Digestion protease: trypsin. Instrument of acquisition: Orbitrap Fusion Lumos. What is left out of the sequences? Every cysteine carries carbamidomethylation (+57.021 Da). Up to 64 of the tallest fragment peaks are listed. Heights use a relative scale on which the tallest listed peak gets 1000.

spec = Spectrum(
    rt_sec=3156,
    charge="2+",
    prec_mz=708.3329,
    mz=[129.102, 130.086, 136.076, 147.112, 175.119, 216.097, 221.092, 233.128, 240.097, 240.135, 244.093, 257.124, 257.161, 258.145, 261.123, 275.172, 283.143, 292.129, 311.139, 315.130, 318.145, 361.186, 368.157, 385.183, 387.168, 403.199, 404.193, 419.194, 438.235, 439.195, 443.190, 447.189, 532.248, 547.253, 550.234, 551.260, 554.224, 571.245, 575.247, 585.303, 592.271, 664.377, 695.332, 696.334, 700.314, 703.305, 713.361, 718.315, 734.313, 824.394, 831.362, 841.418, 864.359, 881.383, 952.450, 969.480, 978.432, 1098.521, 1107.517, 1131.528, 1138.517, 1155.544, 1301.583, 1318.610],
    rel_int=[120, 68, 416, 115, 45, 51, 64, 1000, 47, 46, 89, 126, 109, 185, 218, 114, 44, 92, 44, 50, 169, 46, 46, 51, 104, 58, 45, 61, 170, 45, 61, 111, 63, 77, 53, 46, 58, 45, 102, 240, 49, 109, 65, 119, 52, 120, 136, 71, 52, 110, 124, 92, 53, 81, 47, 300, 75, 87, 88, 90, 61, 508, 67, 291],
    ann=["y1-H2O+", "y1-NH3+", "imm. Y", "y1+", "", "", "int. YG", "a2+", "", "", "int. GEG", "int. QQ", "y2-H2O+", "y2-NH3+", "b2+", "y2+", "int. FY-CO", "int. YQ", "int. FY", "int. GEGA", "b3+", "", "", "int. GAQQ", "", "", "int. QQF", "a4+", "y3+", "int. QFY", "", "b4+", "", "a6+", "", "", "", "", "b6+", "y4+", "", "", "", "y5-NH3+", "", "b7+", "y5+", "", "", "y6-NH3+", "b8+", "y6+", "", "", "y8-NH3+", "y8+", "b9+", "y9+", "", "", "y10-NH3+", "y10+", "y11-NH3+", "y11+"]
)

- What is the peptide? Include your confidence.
  PYGEGAQQFYQK (confidence 99%)